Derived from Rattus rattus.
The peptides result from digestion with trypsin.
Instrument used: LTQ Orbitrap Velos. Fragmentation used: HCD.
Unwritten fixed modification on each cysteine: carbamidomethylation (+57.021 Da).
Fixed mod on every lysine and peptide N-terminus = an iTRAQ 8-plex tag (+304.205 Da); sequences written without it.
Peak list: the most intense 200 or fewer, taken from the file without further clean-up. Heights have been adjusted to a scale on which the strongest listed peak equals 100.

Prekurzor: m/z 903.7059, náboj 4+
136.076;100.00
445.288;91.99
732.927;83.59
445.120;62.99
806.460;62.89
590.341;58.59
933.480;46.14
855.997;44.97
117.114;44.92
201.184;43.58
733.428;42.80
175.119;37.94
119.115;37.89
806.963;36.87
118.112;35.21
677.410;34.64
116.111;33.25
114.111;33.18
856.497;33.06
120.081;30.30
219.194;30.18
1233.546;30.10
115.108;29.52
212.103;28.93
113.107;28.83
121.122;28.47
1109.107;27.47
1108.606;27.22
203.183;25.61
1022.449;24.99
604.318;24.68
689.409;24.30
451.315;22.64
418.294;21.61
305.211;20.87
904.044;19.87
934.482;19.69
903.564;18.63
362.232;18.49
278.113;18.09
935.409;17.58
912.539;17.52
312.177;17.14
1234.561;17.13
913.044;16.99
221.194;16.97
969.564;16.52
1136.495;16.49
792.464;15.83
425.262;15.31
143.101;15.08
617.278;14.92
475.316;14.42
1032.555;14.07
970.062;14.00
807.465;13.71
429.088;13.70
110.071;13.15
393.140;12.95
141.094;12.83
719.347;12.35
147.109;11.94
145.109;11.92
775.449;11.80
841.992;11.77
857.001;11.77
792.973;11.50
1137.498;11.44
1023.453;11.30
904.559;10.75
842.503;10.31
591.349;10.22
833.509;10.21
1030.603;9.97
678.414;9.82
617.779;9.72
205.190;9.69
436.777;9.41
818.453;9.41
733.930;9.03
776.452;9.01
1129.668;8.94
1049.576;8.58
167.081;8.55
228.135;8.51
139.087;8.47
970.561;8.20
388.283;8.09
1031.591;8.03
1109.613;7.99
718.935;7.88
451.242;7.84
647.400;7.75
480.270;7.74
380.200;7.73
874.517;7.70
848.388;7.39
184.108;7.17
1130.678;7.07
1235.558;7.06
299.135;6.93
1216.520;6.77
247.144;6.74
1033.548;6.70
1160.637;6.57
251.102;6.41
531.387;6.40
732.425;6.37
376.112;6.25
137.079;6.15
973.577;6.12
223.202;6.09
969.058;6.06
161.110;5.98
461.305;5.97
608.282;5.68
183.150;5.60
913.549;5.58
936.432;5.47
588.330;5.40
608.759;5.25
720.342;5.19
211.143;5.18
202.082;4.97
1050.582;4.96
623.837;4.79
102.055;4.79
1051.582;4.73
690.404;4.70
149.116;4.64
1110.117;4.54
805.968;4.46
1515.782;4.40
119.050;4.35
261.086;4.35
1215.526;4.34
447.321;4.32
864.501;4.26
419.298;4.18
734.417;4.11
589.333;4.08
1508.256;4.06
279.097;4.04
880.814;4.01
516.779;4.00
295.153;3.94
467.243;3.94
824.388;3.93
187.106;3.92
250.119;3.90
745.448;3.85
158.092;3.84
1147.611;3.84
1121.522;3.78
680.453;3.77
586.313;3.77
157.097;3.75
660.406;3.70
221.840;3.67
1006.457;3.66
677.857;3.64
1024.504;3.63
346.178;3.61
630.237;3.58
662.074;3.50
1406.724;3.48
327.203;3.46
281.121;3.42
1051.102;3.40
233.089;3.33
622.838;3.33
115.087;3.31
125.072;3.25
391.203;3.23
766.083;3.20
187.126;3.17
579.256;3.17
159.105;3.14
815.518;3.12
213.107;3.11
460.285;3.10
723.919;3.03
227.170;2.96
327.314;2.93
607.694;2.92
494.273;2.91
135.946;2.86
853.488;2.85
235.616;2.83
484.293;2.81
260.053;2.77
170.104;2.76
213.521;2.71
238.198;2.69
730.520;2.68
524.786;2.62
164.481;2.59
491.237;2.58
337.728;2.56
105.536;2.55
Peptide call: unidentified
Neutral mass: 3610.794 Da